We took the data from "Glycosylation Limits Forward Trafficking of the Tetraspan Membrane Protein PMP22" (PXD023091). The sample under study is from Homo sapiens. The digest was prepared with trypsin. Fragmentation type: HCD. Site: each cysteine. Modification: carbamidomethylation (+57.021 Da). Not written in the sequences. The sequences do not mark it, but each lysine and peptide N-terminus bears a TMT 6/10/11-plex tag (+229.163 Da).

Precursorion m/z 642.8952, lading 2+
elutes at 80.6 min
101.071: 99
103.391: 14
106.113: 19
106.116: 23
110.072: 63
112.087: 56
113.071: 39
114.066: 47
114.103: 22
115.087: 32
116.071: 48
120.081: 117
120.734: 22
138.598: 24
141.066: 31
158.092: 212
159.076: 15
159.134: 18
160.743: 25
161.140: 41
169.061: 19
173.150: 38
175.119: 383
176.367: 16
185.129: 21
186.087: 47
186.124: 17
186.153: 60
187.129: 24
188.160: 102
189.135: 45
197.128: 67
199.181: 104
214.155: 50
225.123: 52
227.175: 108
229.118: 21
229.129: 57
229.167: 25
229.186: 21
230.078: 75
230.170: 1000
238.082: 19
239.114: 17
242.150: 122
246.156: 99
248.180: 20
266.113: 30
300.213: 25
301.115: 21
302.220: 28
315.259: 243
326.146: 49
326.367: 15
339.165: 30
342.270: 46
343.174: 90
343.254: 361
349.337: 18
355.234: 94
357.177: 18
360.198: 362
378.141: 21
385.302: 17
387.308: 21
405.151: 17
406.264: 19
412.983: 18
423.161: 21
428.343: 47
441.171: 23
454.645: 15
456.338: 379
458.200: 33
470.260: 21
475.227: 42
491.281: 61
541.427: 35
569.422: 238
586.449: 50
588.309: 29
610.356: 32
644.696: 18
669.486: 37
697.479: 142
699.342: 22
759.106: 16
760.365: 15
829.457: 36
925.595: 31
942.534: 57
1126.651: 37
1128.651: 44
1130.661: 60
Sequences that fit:
  ILLQIDNAR: 75%
  LLLQIDNAR: 25%
Neutral mass: 1283.776 Da
Matched peaks (top candidate):
230.17 → cleaved tag
175.12 → y1
456.34 → b2
360.20 → y3
343.25 → b1
315.26 → a1
569.42 → b3
158.09 → y1-NH3
697.48 → b4
242.15 → int(LQ)
227.18 → int(LL)
199.18 → int(LL-CO)
101.07 → imm. Q
246.16 → y2
355.23 → int(LLQ)
343.17 → y3-NH3
230.08 → int(DN)
942.53 → y8
229.13 → y2-NH3
112.09 → imm. R-NH3
214.16 → int(LQ-CO)
186.09 → int(NA)
428.34 → a2
475.23 → y4
669.49 → a4
829.46 → y7
541.43 → a3
458.20 → y4-NH3
925.60 → b6
588.31 → y5
699.34 → y6-NH3
229.12 → int(ID)
470.26 → int(LQID)
301.12 → int(DNA)
357.18 → int(QID)